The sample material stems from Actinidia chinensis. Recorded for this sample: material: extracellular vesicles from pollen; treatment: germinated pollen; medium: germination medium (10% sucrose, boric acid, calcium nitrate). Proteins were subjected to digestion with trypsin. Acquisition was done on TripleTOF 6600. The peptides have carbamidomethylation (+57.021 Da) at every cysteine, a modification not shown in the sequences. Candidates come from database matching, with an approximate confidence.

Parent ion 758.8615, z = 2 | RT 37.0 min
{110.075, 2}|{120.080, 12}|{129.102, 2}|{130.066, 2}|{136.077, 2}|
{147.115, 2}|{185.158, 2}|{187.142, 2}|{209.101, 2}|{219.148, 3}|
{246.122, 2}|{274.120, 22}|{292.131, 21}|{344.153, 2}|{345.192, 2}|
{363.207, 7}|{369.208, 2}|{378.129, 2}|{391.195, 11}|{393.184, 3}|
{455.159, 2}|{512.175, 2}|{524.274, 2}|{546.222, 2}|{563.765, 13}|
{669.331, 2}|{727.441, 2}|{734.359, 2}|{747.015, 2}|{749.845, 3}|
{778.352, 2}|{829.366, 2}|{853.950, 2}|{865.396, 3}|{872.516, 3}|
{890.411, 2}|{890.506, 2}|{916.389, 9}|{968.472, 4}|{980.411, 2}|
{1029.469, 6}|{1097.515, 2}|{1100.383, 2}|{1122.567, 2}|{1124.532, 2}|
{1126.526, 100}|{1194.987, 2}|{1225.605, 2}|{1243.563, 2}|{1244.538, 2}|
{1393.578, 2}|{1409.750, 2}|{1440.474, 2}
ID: GSFVPISCLYMDK
Certainty: confident
PTMs: only the fixed ones | Theoretical neutral mass: 1515.7102 Da | Precursor mass error: -1.1 ppm | Explained intensity: 74% | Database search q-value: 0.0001 | Species: Actinidia chinensis | Measured neutral mass: 1515.708 Da | Stretches of unproven order: G1-F3, L9-Y10, M11-D12
Peak assignments: 147.115 y(1); 393.184 y(3); 669.331 y(5); 829.366 y(6); 916.389 y(7); 1029.469 y(8); 1126.526 y(9); 563.765 y(9)++; 1225.605 y(10); 292.131 b(3); 391.195 b(4); 1124.532 b(10); 129.102 y(1)-H2O; 274.120 b(3)-H2O; 749.845 parent-H2O++; 734.359 internal PISCLY; 120.080 imm(F); 136.077 imm(Y)